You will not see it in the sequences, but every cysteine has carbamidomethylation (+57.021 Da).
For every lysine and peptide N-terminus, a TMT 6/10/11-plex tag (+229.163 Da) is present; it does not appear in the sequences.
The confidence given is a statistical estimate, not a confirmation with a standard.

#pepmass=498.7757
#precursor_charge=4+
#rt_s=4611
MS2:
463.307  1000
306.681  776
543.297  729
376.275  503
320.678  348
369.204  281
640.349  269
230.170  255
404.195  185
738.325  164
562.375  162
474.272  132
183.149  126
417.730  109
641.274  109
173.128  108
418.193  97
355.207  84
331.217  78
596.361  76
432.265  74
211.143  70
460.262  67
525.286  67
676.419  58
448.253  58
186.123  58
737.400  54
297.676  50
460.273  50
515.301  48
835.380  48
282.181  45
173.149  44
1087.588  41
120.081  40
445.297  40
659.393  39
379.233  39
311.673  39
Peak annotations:
- y1, 376.275
- y2, 463.307
- y3, 562.375
- y4, 676.419
- b1, 331.217
- b2, 460.262
- b3, 641.274
- b4, 738.325
- b5, 835.380
- y2-H2O, 445.297
- y4-NH3, 659.393
- b3-H3PO4, 543.297
- b4-H3PO4, 640.349
- b5-H3PO4, 737.400
- a2, 432.265
- internal PL-CO, 183.149
- internal PL, 211.143
- internal PLA, 282.181
- internal PPLA, 379.233
- intact tag, 230.170
Top candidate: TET(+79.97)PPPLASLNVSK (prob. 0.99)
Elemental formula: C80[13C]8H149N18[15N]2O29P; Theoretical neutral mass: 1991.0746 Da; Precursor error: -0.5 ppm; Backbone bonds with an ion: 9 of 13; From protein: Protein LSM12 (LSM12, Q3MHD2); Residues: 73-86; Species: Homo sapiens

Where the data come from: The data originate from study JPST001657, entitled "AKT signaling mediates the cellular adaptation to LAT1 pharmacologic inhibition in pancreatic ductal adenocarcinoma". Species sampled: Homo sapiens. The proteins had been digested by trypsin. Acquisition instrument: Q Exactive.